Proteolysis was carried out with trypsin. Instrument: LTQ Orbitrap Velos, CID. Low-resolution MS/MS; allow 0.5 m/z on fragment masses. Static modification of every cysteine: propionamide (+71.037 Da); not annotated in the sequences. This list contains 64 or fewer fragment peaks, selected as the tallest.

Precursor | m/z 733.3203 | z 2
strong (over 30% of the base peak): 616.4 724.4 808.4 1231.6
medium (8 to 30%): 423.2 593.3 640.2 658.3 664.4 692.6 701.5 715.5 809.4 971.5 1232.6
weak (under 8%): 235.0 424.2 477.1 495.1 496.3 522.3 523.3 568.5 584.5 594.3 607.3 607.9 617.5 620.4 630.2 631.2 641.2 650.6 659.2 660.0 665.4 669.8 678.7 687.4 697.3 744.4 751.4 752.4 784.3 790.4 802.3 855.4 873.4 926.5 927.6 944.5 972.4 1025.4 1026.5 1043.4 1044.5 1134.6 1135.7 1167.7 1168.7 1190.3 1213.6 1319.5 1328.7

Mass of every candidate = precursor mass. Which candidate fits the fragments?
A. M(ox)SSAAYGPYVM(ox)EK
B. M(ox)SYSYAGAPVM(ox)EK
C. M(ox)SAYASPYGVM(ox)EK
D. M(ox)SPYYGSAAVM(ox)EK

Candidate D: M(ox)SPYYGSAAVM(ox)EK. Series b and y, matched ions: 10 for A, 10 for B, 12 for C and 21 for D.

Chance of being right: 99%
Fragment annotation:
* 235.0 = b2
* 423.2 = y3
* 424.2 = y3 isotope
* 495.1 = b4
* 496.3 = b4 isotope
* 522.3 = y4
* 523.3 = y4 isotope
* 593.3 = y5
* 594.3 = y5 isotope
* 607.3 = y11-H2O 2+
* 616.4 = y11 2+
* 630.2 = a5
* 640.2 = b5-H2O
* 658.3 = b5
* 659.2 = b5 isotope
* 660.0 = y12 2+
* 664.4 = y6
* 665.4 = y6 isotope
* 697.3 = b6-H2O
* 715.5 = b6
* 724.4 = prec-H2O 2+
* 751.4 = y7
* 752.4 = y7 isotope
* 784.3 = b7-H2O
* 790.4 = y8-H2O
* 802.3 = b7
* 808.4 = y8
* 809.4 = y8 isotope
* 855.4 = b8-H2O
* 873.4 = b8
* 926.5 = b9-H2O
* 944.5 = b9
* 971.5 = y9
* 972.4 = y9 isotope
* 1025.4 = b10-H2O
* 1043.4 = b10
* 1044.5 = b10 isotope
* 1134.6 = y10
* 1135.7 = y10 isotope
* 1213.6 = y11-H2O
* 1231.6 = y11
* 1232.6 = y11 isotope
* 1319.5 = b12